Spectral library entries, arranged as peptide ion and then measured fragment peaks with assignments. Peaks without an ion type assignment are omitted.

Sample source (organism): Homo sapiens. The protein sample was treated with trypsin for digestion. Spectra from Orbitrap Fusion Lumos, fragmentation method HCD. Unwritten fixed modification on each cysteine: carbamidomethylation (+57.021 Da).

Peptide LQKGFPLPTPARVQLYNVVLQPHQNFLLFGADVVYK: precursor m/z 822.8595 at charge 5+
242.150, 0.22 <b2>
310.177, 0.10 <y2>
336.198, 0.26 <b6^2+>
392.740, 0.27 <b7^2+>
449.737, 0.22 <y8^2+>
491.788, 0.13 <b9^2+>
508.314, 0.09 <y4>
623.345, 0.09 <y5>
636.360, 0.09 <y11^2+>
675.054, 0.08 <b18^3+>
675.391, 0.11 <b18^3+ M+1>
694.378, 0.16 <y6>
751.399, 0.72 <y7>
784.471, 0.40 <b7>
819.459, 0.12 <precursor-NH3^5+>
819.660, 0.27 <precursor-NH3^5+ M+1>
819.861, 0.27 <precursor-NH3^5+ M+2>
820.064, 0.15 <precursor-NH3^5+ M+3>
874.459, 0.27 <y15^2+>
898.467, 1.00 <y8>
947.199, 0.10 <b25^3+>
962.543, 0.30 <b17^2+>
995.034, 0.44 <y17^2+>
996.219, 0.46 <b26^3+>
1003.572, 0.10 <b18-NH3^2+>
1011.552, 0.50 <y9>
1012.079, 0.41 <b18^2+>
1033.912, 0.30 <b27^3+>
1034.248, 0.96 <b27^3+ M+1>
1043.573, 0.54 <y27^3+>
1061.612, 0.22 <b19^2+>
1077.254, 0.21 <y28^3+>
1094.102, 0.10 <y19^2+>
1109.607, 0.84 <y29^3+>
Estimated confidence: 99%